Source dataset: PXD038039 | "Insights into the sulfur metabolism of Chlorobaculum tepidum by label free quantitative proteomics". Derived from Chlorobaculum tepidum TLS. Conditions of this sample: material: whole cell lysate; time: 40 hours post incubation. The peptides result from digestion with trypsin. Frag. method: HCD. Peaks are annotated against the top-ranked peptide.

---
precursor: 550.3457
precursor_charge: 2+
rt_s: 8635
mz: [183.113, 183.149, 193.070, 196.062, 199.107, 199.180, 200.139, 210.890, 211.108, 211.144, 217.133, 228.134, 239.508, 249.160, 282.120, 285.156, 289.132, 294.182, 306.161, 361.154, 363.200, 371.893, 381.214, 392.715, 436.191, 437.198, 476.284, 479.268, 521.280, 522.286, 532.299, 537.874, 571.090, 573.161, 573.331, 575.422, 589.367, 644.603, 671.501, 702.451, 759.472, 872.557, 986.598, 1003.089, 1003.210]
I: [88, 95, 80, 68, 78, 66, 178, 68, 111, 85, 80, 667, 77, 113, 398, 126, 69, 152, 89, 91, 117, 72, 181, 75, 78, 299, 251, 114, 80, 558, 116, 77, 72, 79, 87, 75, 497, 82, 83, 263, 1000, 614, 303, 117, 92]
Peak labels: y7 759.472, b2 228.134, y8 872.557, y5 589.367, y9 986.598, y6 702.451, y4 476.284, b4-NH3 381.214, a2 200.139, internal NLG 285.156, y3 363.200, b2-NH3 211.108
Leading candidate: INLGLLITSR (99%)
Mods: none
Formula: C49H90N14O14
Monoisotopic mass: 1098.6761 Da
Mass error: +0.7 ppm
Intensity explained: 53%
Cleavages seen: 7 of 9
Neutral mass: 1098.677 Da